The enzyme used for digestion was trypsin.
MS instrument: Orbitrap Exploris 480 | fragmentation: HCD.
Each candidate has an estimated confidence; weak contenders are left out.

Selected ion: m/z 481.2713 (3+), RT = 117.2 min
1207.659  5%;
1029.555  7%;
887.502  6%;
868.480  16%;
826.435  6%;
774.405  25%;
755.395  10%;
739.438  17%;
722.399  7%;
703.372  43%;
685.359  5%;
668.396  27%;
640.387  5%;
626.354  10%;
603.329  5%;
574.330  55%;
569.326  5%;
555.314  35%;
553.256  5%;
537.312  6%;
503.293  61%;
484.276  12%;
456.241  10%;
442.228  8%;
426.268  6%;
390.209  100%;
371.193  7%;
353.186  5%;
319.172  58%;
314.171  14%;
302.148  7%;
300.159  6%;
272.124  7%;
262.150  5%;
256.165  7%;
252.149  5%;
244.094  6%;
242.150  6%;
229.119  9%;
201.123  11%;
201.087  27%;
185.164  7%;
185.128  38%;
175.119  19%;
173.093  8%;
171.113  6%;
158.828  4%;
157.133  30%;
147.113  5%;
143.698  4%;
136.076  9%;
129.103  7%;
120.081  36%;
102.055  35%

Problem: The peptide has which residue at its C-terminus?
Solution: R, that is, arginine.

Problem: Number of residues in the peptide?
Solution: It has 15 residues.

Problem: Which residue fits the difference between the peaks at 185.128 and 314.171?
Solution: The two peaks differ by 129.043; this matches glutamate (E), residue mass 129.043.

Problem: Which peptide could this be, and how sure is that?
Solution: LAEVAALAEALAGSR - firm

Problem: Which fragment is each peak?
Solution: Imm-E = 102.055; a2 = 157.133; int(VA) = 171.113; int(AE-CO) = 173.093; y1 = 175.119; b2 = 185.128; int(AE) = 201.087; int(EV-CO) = 201.123; int(EV) = 229.119; int(VAA) = 242.150; y5²⁺ = 252.149; int(AAL) = 256.165; y2 = 262.150; int(AEA) = 272.124; y3-NH3 = 302.148; b3 = 314.171; y3 = 319.172; int(AEVA) = 371.193; y4 = 390.209; b5 = 484.276; y5 = 503.293; b6 = 555.314; y6 = 574.330; b7 = 668.396; y7-H2O = 685.359; y7 = 703.372; b8 = 739.438; y8 = 774.405; b9 = 868.480; y9 = 887.502

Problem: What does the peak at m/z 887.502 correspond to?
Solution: The ion observed at m/z 887.502 is y9. It represents the last 9 residues (LAEALAGSR), charge 1+.

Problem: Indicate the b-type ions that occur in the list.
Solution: b2, b3, b5, b6, b7, b8 and b9.

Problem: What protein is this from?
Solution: Urease accessory protein UreF (ureF, Q1MCW3, Rhizobium johnstonii), residues 80 to 94; the same sequence is also encoded elsewhere (other genes: 1).